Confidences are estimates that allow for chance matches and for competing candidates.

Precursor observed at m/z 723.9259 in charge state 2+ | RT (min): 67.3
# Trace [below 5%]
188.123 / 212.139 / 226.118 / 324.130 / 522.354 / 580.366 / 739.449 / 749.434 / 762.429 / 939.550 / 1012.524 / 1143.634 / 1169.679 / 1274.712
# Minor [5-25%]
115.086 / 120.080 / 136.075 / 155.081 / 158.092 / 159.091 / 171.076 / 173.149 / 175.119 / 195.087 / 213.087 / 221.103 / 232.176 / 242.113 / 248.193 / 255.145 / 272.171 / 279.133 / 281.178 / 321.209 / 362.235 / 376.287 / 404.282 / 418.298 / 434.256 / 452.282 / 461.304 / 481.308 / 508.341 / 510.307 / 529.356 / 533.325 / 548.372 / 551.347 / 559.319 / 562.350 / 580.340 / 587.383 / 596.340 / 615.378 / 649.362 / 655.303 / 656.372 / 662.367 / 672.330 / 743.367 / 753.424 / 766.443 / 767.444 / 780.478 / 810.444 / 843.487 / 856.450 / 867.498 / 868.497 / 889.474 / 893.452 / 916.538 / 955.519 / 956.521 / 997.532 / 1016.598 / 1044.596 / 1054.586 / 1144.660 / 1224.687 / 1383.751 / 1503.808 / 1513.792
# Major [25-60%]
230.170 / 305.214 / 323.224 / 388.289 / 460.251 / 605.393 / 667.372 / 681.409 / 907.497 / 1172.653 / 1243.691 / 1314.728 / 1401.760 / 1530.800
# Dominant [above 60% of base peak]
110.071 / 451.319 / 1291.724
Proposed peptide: (tmtpro)-GFASVTEK(tmtpro), 0.99
Modifications: a TMTpro tag on the N-terminus and a TMTpro tag on K8 | Chemical formula: C53[13C]14H109N11[15N]4O19 | Monoisotopic mass: 1445.8375 Da | Explained intensity: 19% | Backbone bonds with an ion: 6 of 7 | Protein match: Dynein axonemal assembly factor 10 (Dnaaf10, Q8BGF3) | Location: 249-256 | Protein's organism: Mus musculus | Precursor neutral mass: 1445.837 Da
Peaks accounted for: 120.080 = immonium F | 305.214 = cleaved tag | 362.235 = b1 | 434.256 = y5 2+ | 451.319 = y1 | 481.308 = a2 | 562.350 = y2-H2O | 580.340 = b3 | 580.366 = y2 | 649.362 = b4-H2O | 667.372 = b4 | 681.409 = y3 | 766.443 = b5 | 780.478 = y4

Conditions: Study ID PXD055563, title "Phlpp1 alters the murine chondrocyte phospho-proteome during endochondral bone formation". Sample origin: Mus musculus. Sample details: material: chondrocytes; extract: total protein (unenriched); fraction: 10. Enzyme used for proteolysis: trypsin. Instrument = Orbitrap Fusion Lumos.